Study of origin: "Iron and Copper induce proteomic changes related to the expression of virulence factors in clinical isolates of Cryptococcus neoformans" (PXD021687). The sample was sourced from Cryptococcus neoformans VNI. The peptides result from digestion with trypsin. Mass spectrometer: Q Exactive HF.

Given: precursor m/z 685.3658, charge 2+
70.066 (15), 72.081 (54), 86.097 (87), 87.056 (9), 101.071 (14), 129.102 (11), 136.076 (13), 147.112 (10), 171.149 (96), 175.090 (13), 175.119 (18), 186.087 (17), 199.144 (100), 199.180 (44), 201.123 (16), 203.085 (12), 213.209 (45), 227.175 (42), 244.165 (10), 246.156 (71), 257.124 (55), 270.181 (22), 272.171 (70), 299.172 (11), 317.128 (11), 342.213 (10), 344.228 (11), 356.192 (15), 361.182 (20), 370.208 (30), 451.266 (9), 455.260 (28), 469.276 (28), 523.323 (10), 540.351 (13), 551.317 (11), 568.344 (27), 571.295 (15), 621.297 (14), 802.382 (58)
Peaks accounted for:
y1 175.119
y2 246.156
y3 361.182
y7 802.382
b2 199.144
b3 270.181
b5 455.260
b6 568.344
b6-NH3 551.317
a2 171.149
a6 540.351
GQ internal 186.087
AGQ internal 257.124
GQL internal 299.172
VAGQ internal 356.192
AGQL internal 370.208
P immonium 70.066
V immonium 72.081
L/I immonium 86.097
Q immonium 101.071
Candidates:
* VVAGQLPTGWDAR: 0.99
Modified residues: none
Molecular formula: C61H96N18O18
Calculated mass: 1368.7150 Da
Mass error: +1.5 ppm
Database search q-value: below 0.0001
Source protein: Fatty acid synthase subunit alpha, fungi type (CNAG_02100, J9VSX5)
Location: 752-764
Precursor neutral mass: 1368.717 Da
Residues whose order the peaks leave open: G4-Q5, P7-W10